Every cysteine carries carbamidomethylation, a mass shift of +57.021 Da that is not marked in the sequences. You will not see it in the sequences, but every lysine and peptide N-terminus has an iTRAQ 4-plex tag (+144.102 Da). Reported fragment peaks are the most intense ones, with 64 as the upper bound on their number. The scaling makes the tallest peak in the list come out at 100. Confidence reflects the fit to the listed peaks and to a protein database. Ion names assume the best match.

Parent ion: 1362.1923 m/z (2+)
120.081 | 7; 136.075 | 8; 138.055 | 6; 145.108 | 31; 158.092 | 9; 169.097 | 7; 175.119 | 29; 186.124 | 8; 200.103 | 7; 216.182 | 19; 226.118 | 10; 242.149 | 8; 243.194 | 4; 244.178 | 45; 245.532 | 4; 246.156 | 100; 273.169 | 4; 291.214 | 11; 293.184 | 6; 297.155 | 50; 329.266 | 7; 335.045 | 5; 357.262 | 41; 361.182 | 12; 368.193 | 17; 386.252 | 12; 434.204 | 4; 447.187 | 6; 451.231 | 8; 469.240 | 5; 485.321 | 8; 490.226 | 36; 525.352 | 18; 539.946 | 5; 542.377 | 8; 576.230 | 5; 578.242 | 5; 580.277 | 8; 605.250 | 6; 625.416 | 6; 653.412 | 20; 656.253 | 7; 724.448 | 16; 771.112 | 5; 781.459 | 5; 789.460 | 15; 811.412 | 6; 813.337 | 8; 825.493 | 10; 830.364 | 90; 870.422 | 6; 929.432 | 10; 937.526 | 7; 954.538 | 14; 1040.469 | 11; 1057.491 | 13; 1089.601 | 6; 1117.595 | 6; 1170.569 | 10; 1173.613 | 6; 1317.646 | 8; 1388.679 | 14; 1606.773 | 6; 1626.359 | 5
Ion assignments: 175.12 (y1 +R); 246.16 (y2 +A); 361.18 (y3 +D); 490.23 (y4 +E); 605.25 (y5 +D); 830.36 (y7 +PQ); 929.43 (y8 +V); 1057.49 (y9 +Q); 1170.57 (y10 +I); 1317.65 (y11 +F); 1388.68 (y12 +A); 1606.77 (y14 +AF); 244.18 (b1 +V); 357.26 (b2 +L); 525.35 (b4 +PA); 653.41 (b5 +Q); 724.45 (b6 +A); 825.49 (b7 +T); 954.54 (b8 +E); 1117.60 (b9 +Y); 158.09 (y1-NH3); 813.34 (y7-NH3); 1040.47 (y9-NH3); 216.18 (a1); 329.27 (a2); 625.42 (a5); 1089.60 (a9); 169.10 (internal-PA); 200.10 (internal-AQ); 226.12 (internal-PQ); 242.15 (internal-IQ); 297.16 (internal-PAQ); 368.19 (internal-PAQA); 469.24 (internal-PAQAT); 656.25 (internal-PQDEDA); 120.08 (immonium F); 136.08 (immonium Y); 145.11 (whole tag)
Putative peptide: VLPAQATEYAFAFIQVPQDEDAR 0.99
PTMs: only the fixed ones; Molecular formula: C121[13C]3H187N30[15N]O38; Backbone bonds with an ion: 19 of 22; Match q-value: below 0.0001; Measured neutral mass: 2722.370 Da; Order taken from the database: P3-A4, A10-F11, P17-Q18

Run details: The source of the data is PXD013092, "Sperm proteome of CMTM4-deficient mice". Organism(s): Mus musculus. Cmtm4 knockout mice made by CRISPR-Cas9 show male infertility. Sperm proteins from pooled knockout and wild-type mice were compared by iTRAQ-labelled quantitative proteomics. Conditions of this sample: material: sperm; itraq mix: Cmtm4 knockout and wild type. Protease for the digest: trypsin. Data were collected on Q Exactive.